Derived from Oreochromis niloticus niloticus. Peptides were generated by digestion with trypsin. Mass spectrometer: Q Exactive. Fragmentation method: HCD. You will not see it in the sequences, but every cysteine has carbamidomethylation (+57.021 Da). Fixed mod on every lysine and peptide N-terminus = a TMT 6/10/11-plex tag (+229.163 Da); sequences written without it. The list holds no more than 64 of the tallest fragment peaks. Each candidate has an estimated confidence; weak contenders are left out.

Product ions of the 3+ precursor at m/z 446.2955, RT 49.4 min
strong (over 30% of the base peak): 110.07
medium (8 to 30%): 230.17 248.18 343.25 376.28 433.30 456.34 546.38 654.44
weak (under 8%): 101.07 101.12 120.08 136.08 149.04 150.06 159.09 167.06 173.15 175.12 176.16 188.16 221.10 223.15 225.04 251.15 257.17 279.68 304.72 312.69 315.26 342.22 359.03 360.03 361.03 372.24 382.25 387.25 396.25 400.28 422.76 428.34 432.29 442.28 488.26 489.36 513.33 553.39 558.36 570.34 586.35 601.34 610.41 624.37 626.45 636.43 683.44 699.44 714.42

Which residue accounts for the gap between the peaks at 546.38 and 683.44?
Measured gap 137.06 versus residue mass 137.06: a match to histidine (H).

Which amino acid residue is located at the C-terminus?
That is lysine (K).

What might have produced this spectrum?
1. LLPTHLGK: high

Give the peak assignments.
| m/z | ion |
|---|---|
| 110.07 | imm. H |
| 223.15 | internal HL-CO |
| 230.17 | whole tag |
| 251.15 | internal HL |
| 315.26 | a1 |
| 342.22 | y4(2+) |
| 343.25 | b1 |
| 376.28 | y1 |
| 387.25 | b5-H2O(2+) |
| 396.25 | b5(2+) |
| 428.34 | a2 |
| 433.30 | y2 |
| 456.34 | b2 |
| 546.38 | y3 |
| 553.39 | b3 |
| 626.45 | a4 |
| 636.43 | b4-H2O |
| 654.44 | b4 |
| 683.44 | y4 |

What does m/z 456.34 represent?
mz=456.34; ion=b2; description=the first 2 residues (LL), charge 1+